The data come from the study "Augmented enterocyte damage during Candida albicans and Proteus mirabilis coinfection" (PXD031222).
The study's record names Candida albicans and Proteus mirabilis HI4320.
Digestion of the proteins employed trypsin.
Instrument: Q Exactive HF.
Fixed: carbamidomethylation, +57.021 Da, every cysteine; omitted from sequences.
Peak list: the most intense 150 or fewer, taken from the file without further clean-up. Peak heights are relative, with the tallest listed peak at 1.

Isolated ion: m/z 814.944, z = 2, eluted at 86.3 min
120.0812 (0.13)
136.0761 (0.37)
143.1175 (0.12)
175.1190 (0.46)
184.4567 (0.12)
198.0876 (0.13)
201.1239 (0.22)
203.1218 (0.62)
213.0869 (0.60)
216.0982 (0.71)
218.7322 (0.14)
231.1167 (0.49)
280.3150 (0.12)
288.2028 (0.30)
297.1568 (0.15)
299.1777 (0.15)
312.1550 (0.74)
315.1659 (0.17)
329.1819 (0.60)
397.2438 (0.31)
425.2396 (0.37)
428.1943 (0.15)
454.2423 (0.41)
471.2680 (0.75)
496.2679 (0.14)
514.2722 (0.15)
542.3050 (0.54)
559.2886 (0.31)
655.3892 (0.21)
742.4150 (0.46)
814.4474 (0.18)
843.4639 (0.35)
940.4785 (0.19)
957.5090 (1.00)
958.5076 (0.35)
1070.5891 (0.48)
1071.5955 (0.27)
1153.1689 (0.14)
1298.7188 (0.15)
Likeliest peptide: MVTNLINTSIAPAQR 0.99
PTMs: none
Chemical formula: C69H121N21O22S
Theoretical neutral mass: 1627.8716 Da
Intensity explained: 68%
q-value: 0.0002
Measured neutral mass: 1627.873 Da
Annotation:
mz,ion
175.1190,y(1)
471.2680,y(4)
542.3050,y(5)
655.3892,y(6)
742.4150,y(7)
843.4639,y(8)
957.5090,y(9)
1070.5891,y(10)
231.1167,b(2)
559.2886,b(5)
454.2423,y(4)-NH3
940.4785,y(9)-NH3
428.1943,b(4)-H2O
203.1218,a(2)
198.0876,int(TN-H2O)
201.1239,int(VT)
216.0982,int(TN)
297.1568,int(PAQ)
315.1659,int(VTN)
329.1819,int(TNL)
958.5076,y(9)+i
1071.5955,y(10)+i